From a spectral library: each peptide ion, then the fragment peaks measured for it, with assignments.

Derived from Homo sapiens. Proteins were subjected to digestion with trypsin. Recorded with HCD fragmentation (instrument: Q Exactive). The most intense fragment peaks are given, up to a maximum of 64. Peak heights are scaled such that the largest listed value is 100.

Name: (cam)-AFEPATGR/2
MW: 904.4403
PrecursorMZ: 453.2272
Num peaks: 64
101.0710 59 a1
102.0550 5 immonium E
110.0713 5
112.0869 2 immonium R-17
115.0864 3
120.0807 50 immonium F
129.1023 11
130.0862 10
131.0815 7 int TG-28
132.0805 6
133.0856 2
136.0756 20
141.1021 25 int PA-28
143.1176 3
147.1126 12
158.0922 5 y1-17
159.0764 3 int TG
167.0928 2
169.0970 3 int PA
173.1283 3
175.1194 10 y1
181.0968 3
182.0816 2
186.1236 8
189.1233 2
201.1241 2
203.1178 25
214.1548 3
215.1135 2 y2-17
231.1127 10
232.1404 3 y2
237.1230 8
244.1654 2
246.1814 2
248.1391 100 a2
249.1222 2
250.1189 3
251.0673 4
251.1424 8 y5(2+)
258.1074 2
265.1185 5
276.1340 23 b2
277.1143 5
289.0966 36
316.1621 4 y3-17
317.2175 4
329.1463 3
333.1888 6 y3
360.1546 2
380.1225 3
404.2240 7 y4
405.1764 4 b3
422.7310 4
476.2142 2
484.2513 5 y5-17
501.2778 100 y5
574.3202 6
593.3497 2
612.3098 10 y6-18
621.3423 2
630.3205 35 y6
661.3351 2
721.3873 10
777.3889 12 y7
Confidence: 85%

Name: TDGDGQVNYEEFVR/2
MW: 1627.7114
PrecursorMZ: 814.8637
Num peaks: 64
101.0711 25 immonium Q
110.0714 35
117.0659 55
120.0810 54 immonium F
127.0388 20
129.0658 8
129.1022 51
130.0863 9
131.0815 8
136.0755 8 immonium Y
143.1177 23
147.1129 27
155.0814 8
162.0874 89
171.0763 22
173.0560 9
175.1188 64 y1
183.1132 7
186.0867 28
189.0872 31 a2
196.0713 39
201.1236 15
217.0817 63 b2
227.1022 8
229.0934 7
242.1862 19
246.1805 16
254.1496 20
256.0920 9 b3-18
269.1614 68
270.1075 15
272.1234 8
274.1037 16 b3
274.1866 19 y2
277.0955 27
287.1348 8
305.0906 57
326.1720 8
340.1236 9
368.2305 28
369.1785 7
371.1201 15 b4-18
389.1313 14 b4
421.2569 27 y3
463.1758 9
467.2986 21
472.2785 26
500.2717 38
517.7875 25
550.2971 28 y4
556.1984 16 b6-18
563.2888 8
572.2955 23
574.2103 8 b6
679.3438 31 y5
738.4532 41
745.3840 8
839.4997 81
842.4009 38 y6
956.4442 100 y7
1055.5157 83 y8
1143.5619 20
1240.5802 25 y10
1306.6184 7
Confidence: 99%

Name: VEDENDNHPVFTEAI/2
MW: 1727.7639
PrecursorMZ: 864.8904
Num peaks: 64
101.0711 7
102.0551 41 immonium E
110.0715 13 immonium H
120.0810 57 immonium F
127.0865 5
129.1024 18
132.1022 69 y1
136.0761 5
138.0549 5
143.1181 19
147.1131 7
155.0821 6
157.1338 22
171.1138 5
173.0924 15 int EA-28
173.1285 4
175.1191 6
183.0768 6 int EA-18
186.0883 4
197.1290 6 int PV
201.0869 12 int EA
201.1236 100 a2
203.1032 18
203.1394 63 y2
204.0880 6
212.1026 4
213.0872 13
226.1194 5
227.0645 4 int ED-18
229.1183 90 b2
231.0948 42
231.1160 12
245.0777 22 int ED
249.1234 19 int FT
302.1352 29 int TEA
314.1698 5 y3-18
344.1473 30 b3
360.1559 14 int FTE-18
378.1655 6 int FTE
444.2461 5
449.2033 5 int FTEA
473.1845 6 b4
632.2490 4
690.2922 5 b12-18(2+)
725.2455 6
776.4172 4 y7
921.3745 5
925.3773 6
936.3238 4 b8-17
953.3605 28 b8
1050.4094 13 b9
1114.4897 5
1121.4779 6 a10
1149.4781 27 b10
1280.5105 11
1296.5564 26 b11
1297.5334 10
1298.5037 5
1369.5658 5
1370.5482 4
1379.5646 6 b12-18
1398.6163 5
1500.6428 18 y13
1526.6244 16 b13
Confidence: 99%